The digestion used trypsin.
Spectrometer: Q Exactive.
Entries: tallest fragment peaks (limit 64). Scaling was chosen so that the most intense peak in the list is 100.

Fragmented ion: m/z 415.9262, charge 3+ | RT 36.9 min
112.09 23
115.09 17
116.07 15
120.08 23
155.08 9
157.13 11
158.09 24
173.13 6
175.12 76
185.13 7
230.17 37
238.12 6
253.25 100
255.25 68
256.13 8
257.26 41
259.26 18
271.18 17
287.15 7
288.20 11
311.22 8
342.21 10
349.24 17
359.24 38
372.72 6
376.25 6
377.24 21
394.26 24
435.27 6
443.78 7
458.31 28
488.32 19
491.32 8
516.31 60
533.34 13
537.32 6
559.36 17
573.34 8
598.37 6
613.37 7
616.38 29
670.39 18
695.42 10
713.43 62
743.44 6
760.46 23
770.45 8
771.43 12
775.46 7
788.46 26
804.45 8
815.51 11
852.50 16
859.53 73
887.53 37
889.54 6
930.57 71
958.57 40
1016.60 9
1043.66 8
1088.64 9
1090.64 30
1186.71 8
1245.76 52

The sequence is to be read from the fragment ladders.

Charge 3+ and m/z 415.9262 put the neutral mass of the precursor at 1244.757 Da.

y series, C-terminal residue first, counted from water plus a proton (19.018):
y1 175.12: +156.10 = R
y2 288.20: +113.08 = L/I
y3 359.24: +71.04 = A
y4 458.31: +99.07 = V
y5 559.36: +101.05 = T
y6 616.38: +57.02 = G
y7 713.43: +97.05 = P
Delta mass, final y ion to intact peptide (MH+): 532.33 = a gap that may be F + R, after taking off the terminal +229.16 (this step gives no order)

For the b series, read from the N-terminus and start from a proton (1.007):
b1 377.24: +376.23 = F with the terminal +229.16
b2 533.34: +156.10 = R
b? 788.46: +255.12 = an unresolved gap
b? 887.53: +99.07 = V
b? 958.57: +71.04 = A
(MH+ - H2O) less the final b ion: 269.18 = a gap that may be L/I + R (this step gives no order)

The peptide (tmt)-FRPGTVALR is the match, with a theoretical mass of 1244.756 Da. Caveat: nothing in these steps tells L from I.

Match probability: 99%
Peak labels:
  112.09 imm(R-NH3)
  120.08 imm(F)
  155.08 int. PG
  157.13 int. AL-CO
  158.09 y1-NH3+
  175.12 y1+
  185.13 int. AL
  230.17 intact tag
  238.12 int. PGT-H2O
  256.13 int. PGT
  271.18 y2-NH3+
  288.20 y2+
  342.21 y3-NH3+
  349.24 a1+
  359.24 y3+
  377.24 b1+
  435.27 y8++
  458.31 y4+
  516.31 b2-NH3+
  533.34 b2+
  559.36 y5+
  598.37 y6-H2O+
  613.37 b3-NH3+
  616.38 y6+
  670.39 b4-NH3+
  695.42 y7-H2O+
  713.43 y7+
  760.46 a5+
  770.45 b5-H2O+
  771.43 b5-NH3+
  788.46 b5+
  852.50 y8-NH3+
  859.53 a6+
  887.53 b6+
  930.57 a7+
  958.57 b7+
  1245.76 parent+